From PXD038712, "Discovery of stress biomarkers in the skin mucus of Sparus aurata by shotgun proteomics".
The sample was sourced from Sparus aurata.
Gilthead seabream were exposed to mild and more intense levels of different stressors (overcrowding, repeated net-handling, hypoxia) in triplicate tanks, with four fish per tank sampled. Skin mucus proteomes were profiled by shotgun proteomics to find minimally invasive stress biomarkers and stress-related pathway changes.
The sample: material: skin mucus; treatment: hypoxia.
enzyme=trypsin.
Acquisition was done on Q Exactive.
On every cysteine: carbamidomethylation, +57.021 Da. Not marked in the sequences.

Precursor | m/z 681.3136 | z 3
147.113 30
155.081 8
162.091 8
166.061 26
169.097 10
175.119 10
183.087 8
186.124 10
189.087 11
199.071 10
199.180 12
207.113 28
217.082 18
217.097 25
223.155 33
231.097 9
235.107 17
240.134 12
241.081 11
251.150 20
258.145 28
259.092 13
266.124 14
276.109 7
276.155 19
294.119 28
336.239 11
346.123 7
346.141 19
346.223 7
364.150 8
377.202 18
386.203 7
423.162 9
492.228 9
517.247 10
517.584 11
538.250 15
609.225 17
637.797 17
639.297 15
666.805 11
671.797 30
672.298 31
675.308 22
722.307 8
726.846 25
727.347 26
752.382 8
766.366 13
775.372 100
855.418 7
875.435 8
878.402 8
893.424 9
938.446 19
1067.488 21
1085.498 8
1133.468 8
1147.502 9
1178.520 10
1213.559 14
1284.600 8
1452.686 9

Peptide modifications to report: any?
No.

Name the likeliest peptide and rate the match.
FSEEPPAAGASSHVHFDEK, probability 99%

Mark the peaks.
147.113 (y1+), 169.097 (internal PA), 189.087 (internal SE-CO), 199.071 (internal SE-H2O), 207.113 (a2+), 217.082 (internal SE), 217.097 (b2-H2O+), 231.097 (internal EE-CO), 235.107 (b2+), 240.134 (internal PAA), 241.081 (internal EE-H2O), 258.145 (y2-H2O+), 259.092 (internal EE), 276.155 (y2+), 346.123 (internal SEE), 346.141 (b3-H2O+), 364.150 (b3+), 538.250 (y4+), 675.308 (y5+), 726.846 (y14++), 727.347 (y14++ M+1), 766.366 (y15-H2O++), 775.372 (y15++), 893.424 (y7-H2O+), 1067.488 (y9-H2O+), 1085.498 (y9+), 1213.559 (y11+), 1284.600 (y12+), 1452.686 (y14+)

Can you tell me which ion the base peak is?
m/z 775.372 is labelled y15++, which refers to the last 15 residues (PPAAGASSHVHFDEK), charge 2+.

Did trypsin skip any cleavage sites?
No, none.